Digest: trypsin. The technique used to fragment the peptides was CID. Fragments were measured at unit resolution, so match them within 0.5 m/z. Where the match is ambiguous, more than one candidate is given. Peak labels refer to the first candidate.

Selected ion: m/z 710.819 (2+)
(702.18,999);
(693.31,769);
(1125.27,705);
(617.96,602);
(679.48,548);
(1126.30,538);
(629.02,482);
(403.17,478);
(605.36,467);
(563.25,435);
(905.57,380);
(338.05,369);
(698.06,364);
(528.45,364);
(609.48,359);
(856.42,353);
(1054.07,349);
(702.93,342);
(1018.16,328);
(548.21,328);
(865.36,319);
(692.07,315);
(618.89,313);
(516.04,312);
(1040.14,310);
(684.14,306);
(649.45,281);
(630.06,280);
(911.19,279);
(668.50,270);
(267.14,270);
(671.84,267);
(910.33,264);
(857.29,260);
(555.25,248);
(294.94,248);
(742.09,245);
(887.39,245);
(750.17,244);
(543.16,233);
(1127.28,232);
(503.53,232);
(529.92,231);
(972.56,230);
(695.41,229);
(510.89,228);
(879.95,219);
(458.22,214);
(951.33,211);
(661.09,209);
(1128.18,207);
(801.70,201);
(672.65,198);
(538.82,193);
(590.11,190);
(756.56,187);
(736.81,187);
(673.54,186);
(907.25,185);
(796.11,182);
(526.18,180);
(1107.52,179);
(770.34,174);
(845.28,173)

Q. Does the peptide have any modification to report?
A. Yes, the peptide is modified: carbamidomethylation on C5.

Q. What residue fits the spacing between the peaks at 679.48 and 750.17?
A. The match is alanine (A): gap 70.69, residue mass 71.04.

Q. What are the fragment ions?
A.
403.17 y3
516.04 y4
679.48 y5
702.18 precursor-H2O++
742.09 b6
750.17 y6
887.39 b7-H2O
910.33 y7

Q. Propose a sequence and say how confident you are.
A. YAFEC[+57.0215]AYLNNR
Conf.: very strong
Also possible: none